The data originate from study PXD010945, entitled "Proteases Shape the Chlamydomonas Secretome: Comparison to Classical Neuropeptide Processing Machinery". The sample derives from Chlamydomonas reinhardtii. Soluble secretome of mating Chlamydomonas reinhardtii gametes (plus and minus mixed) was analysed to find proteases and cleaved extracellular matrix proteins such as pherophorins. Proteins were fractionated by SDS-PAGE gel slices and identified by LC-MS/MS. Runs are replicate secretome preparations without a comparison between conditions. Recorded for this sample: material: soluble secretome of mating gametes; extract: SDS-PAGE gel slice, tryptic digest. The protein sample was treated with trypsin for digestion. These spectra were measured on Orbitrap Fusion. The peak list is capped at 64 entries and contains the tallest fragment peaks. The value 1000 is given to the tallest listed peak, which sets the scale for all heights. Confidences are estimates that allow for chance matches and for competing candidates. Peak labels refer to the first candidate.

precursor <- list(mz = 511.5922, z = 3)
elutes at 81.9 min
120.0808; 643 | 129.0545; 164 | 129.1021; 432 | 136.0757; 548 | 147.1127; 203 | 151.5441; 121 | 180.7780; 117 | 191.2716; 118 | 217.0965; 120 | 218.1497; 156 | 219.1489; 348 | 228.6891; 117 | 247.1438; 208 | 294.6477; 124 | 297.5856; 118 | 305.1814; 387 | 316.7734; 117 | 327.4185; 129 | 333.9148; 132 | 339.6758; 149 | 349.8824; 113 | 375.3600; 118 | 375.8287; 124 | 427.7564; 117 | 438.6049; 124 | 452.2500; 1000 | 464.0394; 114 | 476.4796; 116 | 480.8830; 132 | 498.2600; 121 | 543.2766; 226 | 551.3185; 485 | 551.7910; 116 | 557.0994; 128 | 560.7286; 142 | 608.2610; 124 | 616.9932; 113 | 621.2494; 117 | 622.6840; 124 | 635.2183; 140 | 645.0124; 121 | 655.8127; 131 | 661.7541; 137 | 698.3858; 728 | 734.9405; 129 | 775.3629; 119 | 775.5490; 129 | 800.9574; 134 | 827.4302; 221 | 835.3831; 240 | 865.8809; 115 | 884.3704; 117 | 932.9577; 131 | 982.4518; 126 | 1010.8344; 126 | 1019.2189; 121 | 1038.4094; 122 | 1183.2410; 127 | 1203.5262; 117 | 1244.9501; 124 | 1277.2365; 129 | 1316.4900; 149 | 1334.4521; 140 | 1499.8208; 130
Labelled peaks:
* 147.1127 = y1 +K
* 218.1497 = y2 +A
* 305.1814 = y3 +S
* 452.2500 = y4 +F
* 551.3185 = y5 +V
* 698.3858 = y6 +F
* 827.4302 = y7 +E
* 543.2766 = b5
* 835.3831 = b7 +YE
* 982.4518 = b8 +F
* 129.1021 = y1-H2O
* 219.1489 = int. FV-CO
* 247.1438 = int. FV
* 120.0808 = imm(F)
* 136.0757 = imm(Y)
Best match: LKGEDYEFVFSAK (0.99)
Mods: none; Formula: C72H105N15O22; Monoisotopic mass: 1531.7559 Da; Mass error: -0.7 ppm; Intensity explained: 49%; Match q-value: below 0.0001; Protein match: non-specific serine/threonine protein kinase (CHLRE_06g302800v5, A8INH4); Protein's organism: Chlamydomonas reinhardtii; Order not shown by the fragments: L1-D5